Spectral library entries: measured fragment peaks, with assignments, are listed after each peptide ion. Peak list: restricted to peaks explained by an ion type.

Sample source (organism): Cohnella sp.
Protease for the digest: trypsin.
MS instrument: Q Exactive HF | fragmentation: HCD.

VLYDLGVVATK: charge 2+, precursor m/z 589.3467
-----
129.103 14 = y(1)-H2O
136.076 30 = immonium Y
147.114 11 = y(1)
185.165 100 = a(2)
213.160 51 = b(2)
319.199 11 = y(3)
418.266 11 = y(4)
574.359 17 = y(6)
687.442 18 = y(7)
802.468 24 = y(8)
-----
Match confidence: 0.99

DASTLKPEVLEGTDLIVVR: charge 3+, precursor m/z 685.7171
-----
102.056 30 = immonium E
159.077 50 = a(2)
175.119 32 = y(1)
185.165 47 = internal-VL-CO
187.072 39 = b(2)
213.160 44 = internal-VL
215.140 10 = internal-TL
227.103 10 = internal-PE
243.135 20 = internal-LE
256.093 11 = b(3)-H2O
274.104 11 = b(3)
274.188 18 = y(2)
326.173 13 = internal-PEV
326.245 12 = internal-LIV
357.141 17 = b(4)-H2O
373.255 43 = y(3)
439.255 9 = internal-PEVL
454.265 20 = internal-KPEV
470.225 16 = b(5)-H2O
486.343 53 = y(4)
488.239 12 = b(5)
599.426 47 = y(5)
714.454 35 = y(6)
815.503 21 = y(7)
842.426 33 = b(8)
854.512 18 = y(8)-H2O
872.522 100 = y(8)
913.496 9 = a(9)
926.526 9 = y(17)-NH3^2
941.496 75 = b(9)
983.558 30 = y(9)-H2O
1001.564 52 = y(9)
1054.578 23 = b(10)
1114.647 11 = y(10)
1183.628 9 = b(11)
1439.799 11 = y(13)
-----
Match confidence: 0.99

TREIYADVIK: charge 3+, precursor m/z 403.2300
-----
129.102 15 = y(1)-H2O
130.086 7 = y(1)-NH3
136.076 100 = immonium Y
147.113 11 = y(1)
260.197 11 = y(2)
286.141 8 = internal-ADV
359.205 3 = a(3)
359.266 4 = y(3)
387.199 15 = b(3)
456.280 4 = y(4)-H2O
472.289 8 = a(4)
474.292 11 = y(4)
500.283 26 = b(4)
663.346 7 = b(5)
708.392 5 = y(6)
-----
Match confidence: 0.99

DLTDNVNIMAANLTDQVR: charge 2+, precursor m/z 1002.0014
-----
175.120 19 = y(1)
201.123 10 = a(2)
215.140 9 = internal-LT
229.119 10 = b(2)
331.126 12 = internal-TDN
402.248 15 = y(3)
517.275 9 = y(4)
559.237 14 = b(5)
618.327 19 = y(5)
640.294 16 = b(6)-H2O
641.284 14 = b(6)-NH3
658.309 28 = b(6)
845.455 26 = y(7)
868.411 12 = b(8)-NH3
885.425 12 = b(8)
916.486 43 = y(8)
987.527 56 = y(9)
993.503 39 = p-NH3^2
1118.560 100 = y(10)
1231.648 21 = y(11)
1345.694 77 = y(12)
1444.770 13 = y(13)
-----
Match confidence: 0.99